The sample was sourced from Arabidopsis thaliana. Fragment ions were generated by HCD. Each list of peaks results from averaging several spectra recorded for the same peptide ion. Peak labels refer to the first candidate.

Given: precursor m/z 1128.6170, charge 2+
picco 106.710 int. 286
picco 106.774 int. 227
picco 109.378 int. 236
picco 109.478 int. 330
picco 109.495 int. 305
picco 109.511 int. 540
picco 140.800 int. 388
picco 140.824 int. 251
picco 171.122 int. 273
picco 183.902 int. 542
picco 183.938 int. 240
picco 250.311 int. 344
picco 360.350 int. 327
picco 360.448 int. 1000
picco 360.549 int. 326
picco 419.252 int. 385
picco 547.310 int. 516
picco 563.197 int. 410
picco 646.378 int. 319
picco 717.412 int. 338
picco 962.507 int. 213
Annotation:
- b1, 419.252
- b2, 547.310
- b3, 646.378
- b4, 717.412
Peptide matches: {"[iTRAQ8plex]-NQVAMNPVNTVFDAK[iTRAQ8plex]": 0.90}
Modifications: an iTRAQ 8-plex tag on the N-terminus and an iTRAQ 8-plex tag on K15
Share of listed intensity explained: 20%
Backbone bonds with an ion: 4 of 14
Order not shown by the fragments: M5-K15